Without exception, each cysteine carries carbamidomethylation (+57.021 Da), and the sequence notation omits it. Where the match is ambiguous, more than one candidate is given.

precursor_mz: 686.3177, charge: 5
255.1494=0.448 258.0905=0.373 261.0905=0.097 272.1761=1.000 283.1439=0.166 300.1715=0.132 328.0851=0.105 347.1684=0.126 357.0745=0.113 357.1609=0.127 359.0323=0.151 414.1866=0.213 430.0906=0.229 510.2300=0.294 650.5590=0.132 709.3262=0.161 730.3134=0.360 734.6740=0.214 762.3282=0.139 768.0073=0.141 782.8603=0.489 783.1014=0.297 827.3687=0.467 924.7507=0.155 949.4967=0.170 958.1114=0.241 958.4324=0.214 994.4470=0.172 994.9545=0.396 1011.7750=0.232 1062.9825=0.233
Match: WIPCVEFELEHGFVYREHGNTPGYYDGR
P(correct): 0.90
Formula: C157H215N41O45S; Intensity explained: 52%; Bond coverage: 8 of 27; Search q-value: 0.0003; Measured neutral mass: 3426.552 Da
Fragment matches: y3 at 347.17, y4 at 510.23, y6 at 730.31, y7 at 827.37, y7^2 at 414.19, y17^2 at 994.45, y18^2 at 1062.98, y23^3 at 924.75, b2 at 300.17, a2 at 272.18, int(PC) at 258.09, int(PCV) at 357.16, y17^2 iso1 at 994.95

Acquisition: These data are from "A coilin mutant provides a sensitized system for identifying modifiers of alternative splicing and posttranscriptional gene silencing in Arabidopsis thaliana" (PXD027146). Organism of origin: Arabidopsis thaliana. Recorded for this sample: strain: Col-0; material: seedlings; time: 2 weeks old. The proteins were cleaved with trypsin. The measurements used Q Exactive as the mass spectrometer and HCD for fragmentation.